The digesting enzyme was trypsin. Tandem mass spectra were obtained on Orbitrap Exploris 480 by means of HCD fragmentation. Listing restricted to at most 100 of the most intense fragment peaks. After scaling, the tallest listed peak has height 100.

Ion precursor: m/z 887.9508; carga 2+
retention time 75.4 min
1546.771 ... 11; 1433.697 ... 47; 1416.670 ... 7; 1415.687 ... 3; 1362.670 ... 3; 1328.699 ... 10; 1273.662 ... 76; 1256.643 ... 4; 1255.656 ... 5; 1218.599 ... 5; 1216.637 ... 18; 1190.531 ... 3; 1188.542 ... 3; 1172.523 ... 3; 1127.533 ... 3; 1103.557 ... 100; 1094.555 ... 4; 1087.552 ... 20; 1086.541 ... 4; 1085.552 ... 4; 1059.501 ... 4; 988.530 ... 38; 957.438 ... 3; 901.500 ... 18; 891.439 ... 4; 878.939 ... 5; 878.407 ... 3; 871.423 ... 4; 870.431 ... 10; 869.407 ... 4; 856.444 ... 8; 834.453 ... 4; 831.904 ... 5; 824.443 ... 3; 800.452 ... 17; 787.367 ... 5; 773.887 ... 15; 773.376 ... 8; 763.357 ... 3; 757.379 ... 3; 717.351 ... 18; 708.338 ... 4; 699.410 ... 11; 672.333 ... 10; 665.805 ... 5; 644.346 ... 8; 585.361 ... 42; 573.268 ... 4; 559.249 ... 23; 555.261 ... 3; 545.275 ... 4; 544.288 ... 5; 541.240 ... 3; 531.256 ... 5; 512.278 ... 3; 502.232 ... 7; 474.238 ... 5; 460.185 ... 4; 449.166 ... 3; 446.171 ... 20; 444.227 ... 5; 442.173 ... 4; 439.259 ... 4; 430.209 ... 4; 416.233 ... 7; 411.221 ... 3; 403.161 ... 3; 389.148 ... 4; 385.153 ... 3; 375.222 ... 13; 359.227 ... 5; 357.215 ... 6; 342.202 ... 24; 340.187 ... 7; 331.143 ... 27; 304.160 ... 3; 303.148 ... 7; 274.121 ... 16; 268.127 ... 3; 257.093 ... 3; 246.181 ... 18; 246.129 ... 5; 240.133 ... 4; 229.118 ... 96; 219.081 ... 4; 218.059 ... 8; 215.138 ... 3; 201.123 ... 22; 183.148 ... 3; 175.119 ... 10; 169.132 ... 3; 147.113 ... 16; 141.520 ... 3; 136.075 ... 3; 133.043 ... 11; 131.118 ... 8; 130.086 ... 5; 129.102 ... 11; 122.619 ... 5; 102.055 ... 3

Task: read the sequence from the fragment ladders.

The precursor sits at m/z 887.9508 with charge 2+, so the neutral mass is 1773.887 Da.

From a start of water plus a proton (19.018), the y ions read from the C-terminal end:
y1 147.113: +128.095 = K
y2 246.181: +99.068 = V
y3 375.222: +129.041 = E
y5 585.361: +210.139 = a mass that would fit L/I + P
y6 699.410: +114.049 = N
y7 800.452: +101.042 = T
y8 901.500: +101.048 = T
y9 988.530: +87.030 = S
y10 1103.557: +115.027 = D
y11 1216.637: +113.080 = L/I
y12 1273.662: +57.025 = G
y13 1433.697: +160.035 = C(+57.02)
y14 1546.771: +113.074 = L/I
From the end of the y ladder to the whole peptide (MH+): 228.12 = a mass that would fit D + L/I, or E + V

b series, N-terminal end first, starting from the mass of a proton (1.007):
b2 229.118: +228.111 = a mass that would fit D + L/I, or E + V, or M + P
b3 342.202: +113.084 = L/I
b4 502.232: +160.030 = C(+57.02)
b5 559.249: +57.017 = G
b6 672.333: +113.084 = L/I
b7 787.367: +115.034 = D
b 1190.531: +403.164 = an unresolved gap

That gives <gap 228.111>LC(cam)GLDSTTN<gap 210.139>EVK; these steps do not settle the rest. Mass does not tell L from I, so L stands for either.

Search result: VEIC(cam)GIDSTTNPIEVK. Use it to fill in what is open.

VE weighs 228.111, for the gap of 228.111.
PI weighs 210.137, for the gap of 210.139.
Total: 1773.882 Da calculated, 1773.887 Da from the precursor.

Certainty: firm
Annotated peaks: 102.055 imm. E, 129.102 y1-H2O, 130.086 y1-NH3, 133.043 imm. C(cam), 147.113 y1, 201.123 a2, 218.059 int C(cam)G, 229.118 b2, 246.181 y2, 274.121 int IC(cam), 331.143 int IC(cam)G, 340.187 int PIE, 342.202 b3, 357.215 y3-H2O, 375.222 y3, 385.153 int EIC(cam)-H2O, 403.161 int EIC(cam), 444.227 int IC(cam)GI, 446.171 int C(cam)GID, 460.185 int EIC(cam)G, 474.238 a4, 502.232 b4, 531.256 a5, 541.240 b5-H2O, 559.249 b5, 585.361 y5, 644.346 a6, 672.333 b6, 699.410 y6, 708.338 y13-H2O^2+, 717.351 y13^2+, 773.887 y14^2+, 787.367 b7, 800.452 y7, 878.939 prec-H2O^2+, 901.500 y8, 957.438 b9-H2O, 988.530 y9, 1085.552 y10-H2O, 1086.541 y10-NH3, 1103.557 y10, 1172.523 b11-H2O, 1190.531 b11, 1216.637 y11, 1255.656 y12-H2O, 1256.643 y12-NH3, 1273.662 y12, 1415.687 y13-H2O, 1416.670 y13-NH3, 1433.697 y13, 1546.771 y14